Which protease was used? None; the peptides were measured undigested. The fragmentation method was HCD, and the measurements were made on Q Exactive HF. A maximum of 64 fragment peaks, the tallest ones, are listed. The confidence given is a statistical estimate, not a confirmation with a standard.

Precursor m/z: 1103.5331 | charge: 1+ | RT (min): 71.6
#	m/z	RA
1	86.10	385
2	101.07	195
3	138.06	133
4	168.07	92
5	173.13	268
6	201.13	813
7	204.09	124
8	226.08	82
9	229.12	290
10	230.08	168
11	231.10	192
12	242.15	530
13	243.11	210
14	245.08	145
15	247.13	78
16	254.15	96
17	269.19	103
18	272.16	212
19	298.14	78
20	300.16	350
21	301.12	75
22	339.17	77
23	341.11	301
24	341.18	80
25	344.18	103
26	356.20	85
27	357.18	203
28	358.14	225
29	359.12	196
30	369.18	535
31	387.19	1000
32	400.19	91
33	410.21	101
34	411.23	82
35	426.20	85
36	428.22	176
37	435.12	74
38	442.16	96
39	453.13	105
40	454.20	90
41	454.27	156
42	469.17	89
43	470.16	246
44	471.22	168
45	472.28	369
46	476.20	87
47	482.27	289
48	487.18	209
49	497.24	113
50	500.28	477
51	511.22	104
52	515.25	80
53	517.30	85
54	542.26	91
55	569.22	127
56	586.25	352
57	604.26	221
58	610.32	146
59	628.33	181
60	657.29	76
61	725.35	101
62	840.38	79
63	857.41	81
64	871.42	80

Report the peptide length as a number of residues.
10 residues long.

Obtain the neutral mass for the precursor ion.
The m/z less the proton mass (1.00728), all multiplied by 1, is 1102.526 Da.

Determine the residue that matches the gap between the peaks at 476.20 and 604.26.
The gap comes to 128.06. The residue that fits is glutamine (Q), residue mass 128.06.

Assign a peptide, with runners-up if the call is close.
1. SLADLQNDEV | very high, 99%

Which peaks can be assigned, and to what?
{"387.19": "b4", "201.13": "b2", "500.28": "b5", "86.10": "imm(L/I)", "472.28": "a5", "586.25": "y5-H2O", "300.16": "internal LAD", "341.11": "internal NDE-H2O", "229.12": "y2-H2O", "482.27": "b5-H2O", "173.13": "a2", "358.14": "internal QND", "604.26": "y5", "272.16": "b3", "487.18": "internal QNDE", "357.18": "internal DLQ", "359.12": "internal NDE", "101.07": "imm(Q)", "628.33": "b6", "428.22": "internal ADLQ", "471.22": "internal DLQN", "610.32": "b6-H2O", "725.35": "b7-NH3", "476.20": "y4", "356.20": "internal LQN", "857.41": "b8", "840.38": "b8-NH3", "247.13": "y2"}